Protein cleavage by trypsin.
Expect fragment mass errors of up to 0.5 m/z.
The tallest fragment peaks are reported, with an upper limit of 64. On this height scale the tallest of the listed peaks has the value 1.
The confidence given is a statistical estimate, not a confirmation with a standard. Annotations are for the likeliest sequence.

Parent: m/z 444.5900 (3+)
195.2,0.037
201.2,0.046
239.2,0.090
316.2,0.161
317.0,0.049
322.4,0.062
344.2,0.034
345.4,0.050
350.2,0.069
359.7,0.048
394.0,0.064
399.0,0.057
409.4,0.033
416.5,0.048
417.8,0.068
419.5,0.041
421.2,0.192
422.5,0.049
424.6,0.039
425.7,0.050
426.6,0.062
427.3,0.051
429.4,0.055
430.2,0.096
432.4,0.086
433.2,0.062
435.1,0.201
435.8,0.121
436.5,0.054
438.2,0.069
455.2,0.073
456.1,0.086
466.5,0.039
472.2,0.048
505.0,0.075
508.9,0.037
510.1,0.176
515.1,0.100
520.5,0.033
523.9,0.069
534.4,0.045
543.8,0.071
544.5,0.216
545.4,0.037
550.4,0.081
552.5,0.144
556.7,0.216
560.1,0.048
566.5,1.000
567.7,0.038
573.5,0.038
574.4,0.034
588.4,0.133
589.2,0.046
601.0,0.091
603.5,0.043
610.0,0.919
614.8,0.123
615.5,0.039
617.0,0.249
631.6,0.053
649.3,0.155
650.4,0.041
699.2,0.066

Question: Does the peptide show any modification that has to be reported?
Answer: No.

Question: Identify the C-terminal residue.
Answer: Lysine [K].

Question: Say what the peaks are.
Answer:
  510.1 y9++
  566.5 y10++ +L
  610.0 y11++ +S
  201.2 b2 +IS
  601.0 y11-H2O++

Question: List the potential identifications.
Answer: ISLSLELDTGRK
Posterior probability: 90%

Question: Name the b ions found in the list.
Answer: b2.

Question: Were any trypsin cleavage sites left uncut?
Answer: It contains 1, located after R11.

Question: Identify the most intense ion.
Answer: m/z 566.5 is assigned as y10++, that is, the last 10 residues (LSLELDTGRK), charge 2+.